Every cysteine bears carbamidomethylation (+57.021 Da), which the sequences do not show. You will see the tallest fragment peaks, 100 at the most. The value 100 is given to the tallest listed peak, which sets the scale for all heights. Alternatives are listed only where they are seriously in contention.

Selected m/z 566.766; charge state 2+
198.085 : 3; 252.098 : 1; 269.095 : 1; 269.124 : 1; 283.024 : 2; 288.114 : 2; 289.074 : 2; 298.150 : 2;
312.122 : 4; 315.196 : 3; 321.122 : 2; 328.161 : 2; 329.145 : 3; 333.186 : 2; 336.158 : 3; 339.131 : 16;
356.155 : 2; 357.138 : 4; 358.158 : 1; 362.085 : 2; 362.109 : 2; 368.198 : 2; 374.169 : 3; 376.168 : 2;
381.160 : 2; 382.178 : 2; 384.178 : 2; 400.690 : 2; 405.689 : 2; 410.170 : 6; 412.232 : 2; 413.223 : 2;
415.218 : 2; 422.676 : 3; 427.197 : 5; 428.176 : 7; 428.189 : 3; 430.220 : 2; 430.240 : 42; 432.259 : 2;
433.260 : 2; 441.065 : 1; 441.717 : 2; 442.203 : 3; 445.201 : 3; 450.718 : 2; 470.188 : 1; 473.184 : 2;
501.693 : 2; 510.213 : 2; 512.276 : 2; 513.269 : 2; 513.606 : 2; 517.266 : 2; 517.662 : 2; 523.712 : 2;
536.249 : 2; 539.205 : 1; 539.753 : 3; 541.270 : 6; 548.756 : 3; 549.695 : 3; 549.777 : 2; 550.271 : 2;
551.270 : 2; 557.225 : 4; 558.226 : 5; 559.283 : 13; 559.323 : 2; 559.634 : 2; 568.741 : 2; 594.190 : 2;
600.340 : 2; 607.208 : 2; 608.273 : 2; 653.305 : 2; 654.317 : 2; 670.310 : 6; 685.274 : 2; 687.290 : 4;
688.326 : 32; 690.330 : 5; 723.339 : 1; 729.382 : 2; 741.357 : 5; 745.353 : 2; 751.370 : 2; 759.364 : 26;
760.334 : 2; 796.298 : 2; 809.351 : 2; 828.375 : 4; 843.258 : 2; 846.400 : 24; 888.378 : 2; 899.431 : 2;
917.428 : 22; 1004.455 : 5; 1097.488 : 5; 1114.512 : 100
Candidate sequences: {"QSASAEEPTGR": "secure, 99%"}
Elemental formula: C44H73N15O20
Bonds covered: 8 of 10
Source protein: beta-N-acetylhexosaminidase (CCNA_00456, A0A0H3C3S4)
Order not shown by the fragments: T9-R11
What each peak is: 333.186 -> y3+; 430.240 -> y4+; 559.283 -> y5+; 688.326 -> y6+; 759.364 -> y7+; 846.400 -> y8+; 917.428 -> y9+; 1004.455 -> y10+; 374.169 -> b4+; 445.201 -> b5+; 412.232 -> y4-H2O+; 413.223 -> y4-NH3+; 541.270 -> y5-H2O+; 670.310 -> y6-H2O+; 336.158 -> y6-NH3++; 741.357 -> y7-H2O+; 828.375 -> y8-H2O+; 899.431 -> y9-H2O+; 198.085 -> b2-H2O+; 269.124 -> b3-H2O+; 356.155 -> b4-H2O+; 357.138 -> b4-NH3+; 427.197 -> b5-H2O+; 428.176 -> b5-NH3+; 557.225 -> b6-NH3+; 685.274 -> b7-H2O+

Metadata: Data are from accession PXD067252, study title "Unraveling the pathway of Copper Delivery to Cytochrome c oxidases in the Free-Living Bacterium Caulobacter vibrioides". The origin of the sample is Caulobacter vibrioides NA1000. Digest: trypsin. Recorded on timsTOF Pro.